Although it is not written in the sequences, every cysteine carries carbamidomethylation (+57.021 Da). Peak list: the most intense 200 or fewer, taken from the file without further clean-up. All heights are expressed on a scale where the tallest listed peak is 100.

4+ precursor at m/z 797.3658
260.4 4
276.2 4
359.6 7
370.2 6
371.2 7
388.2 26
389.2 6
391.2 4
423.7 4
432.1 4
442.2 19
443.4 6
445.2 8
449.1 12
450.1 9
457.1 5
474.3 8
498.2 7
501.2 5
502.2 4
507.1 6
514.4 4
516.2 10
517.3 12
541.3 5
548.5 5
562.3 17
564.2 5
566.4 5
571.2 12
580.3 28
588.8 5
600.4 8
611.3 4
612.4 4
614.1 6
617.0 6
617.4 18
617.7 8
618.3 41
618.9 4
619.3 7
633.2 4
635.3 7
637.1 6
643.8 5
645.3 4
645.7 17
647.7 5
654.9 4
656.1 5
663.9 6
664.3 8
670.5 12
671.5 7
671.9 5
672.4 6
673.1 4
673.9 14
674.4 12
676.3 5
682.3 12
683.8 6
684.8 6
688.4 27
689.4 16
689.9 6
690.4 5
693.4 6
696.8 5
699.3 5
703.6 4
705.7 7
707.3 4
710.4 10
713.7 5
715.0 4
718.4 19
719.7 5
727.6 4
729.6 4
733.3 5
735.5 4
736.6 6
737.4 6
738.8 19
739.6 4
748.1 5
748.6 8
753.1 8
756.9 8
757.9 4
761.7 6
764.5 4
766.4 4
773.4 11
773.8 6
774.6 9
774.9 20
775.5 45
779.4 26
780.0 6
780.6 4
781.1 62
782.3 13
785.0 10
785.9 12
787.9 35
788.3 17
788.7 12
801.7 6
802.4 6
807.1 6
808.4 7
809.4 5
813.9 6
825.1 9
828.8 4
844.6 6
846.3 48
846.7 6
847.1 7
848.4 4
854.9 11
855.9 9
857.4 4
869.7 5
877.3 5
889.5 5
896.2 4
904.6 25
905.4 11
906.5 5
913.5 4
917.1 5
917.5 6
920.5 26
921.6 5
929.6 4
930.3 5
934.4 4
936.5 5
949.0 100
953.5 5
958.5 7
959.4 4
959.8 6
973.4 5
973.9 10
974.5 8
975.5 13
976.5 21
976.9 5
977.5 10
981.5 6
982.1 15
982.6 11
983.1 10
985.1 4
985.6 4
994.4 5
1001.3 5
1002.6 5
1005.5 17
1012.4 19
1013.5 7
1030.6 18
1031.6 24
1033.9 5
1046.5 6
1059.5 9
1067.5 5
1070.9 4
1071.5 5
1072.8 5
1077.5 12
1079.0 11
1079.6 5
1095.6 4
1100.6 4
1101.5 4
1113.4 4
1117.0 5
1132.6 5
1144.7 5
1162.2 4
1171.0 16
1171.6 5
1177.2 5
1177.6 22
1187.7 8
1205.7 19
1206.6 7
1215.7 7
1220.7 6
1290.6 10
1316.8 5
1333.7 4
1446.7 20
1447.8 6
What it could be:
1. CPEALFQPSFLGM[Oxidation]ESPGVHETTYNSIMK | 0.90
Modifications: oxidation on M13
Precursor error: -5.2 ppm
Matched intensity: 24%
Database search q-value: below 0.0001
Order not shown by the fragments: C1-L5, P8-S9, M13-E14, S15-P16, G17-V18, H19-S25, I26-K28
Marked peaks: y3 391.2, b5 571.2, b6 718.4, y21^3 781.1, y14^2 782.3, b7 846.3, b16^2 904.6, y16^2 920.5, y17^2 949.0, b18^2 982.6, y18^2 1005.5, b9-H2O 1012.4, b9 1030.6, y19^2 1079.0, y21^2 1171.0, b10 1177.6, y10-H2O 1205.7, b11 1290.6

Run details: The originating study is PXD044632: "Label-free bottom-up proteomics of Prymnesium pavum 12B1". Taxonomy: Prymnesium parvum. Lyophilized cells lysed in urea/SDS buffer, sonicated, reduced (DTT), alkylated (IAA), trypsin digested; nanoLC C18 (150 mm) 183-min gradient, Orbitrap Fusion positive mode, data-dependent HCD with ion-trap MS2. The sample: strain: 12B1; material: lyophilized cell pellet; extract: tryptic peptides (urea/SDS lysate). Cleavage enzyme: trypsin. The peptide ions were fragmented by CID; the mass spectrometer was Orbitrap Fusion. The fragment scans are low resolution (about ±0.5 m/z).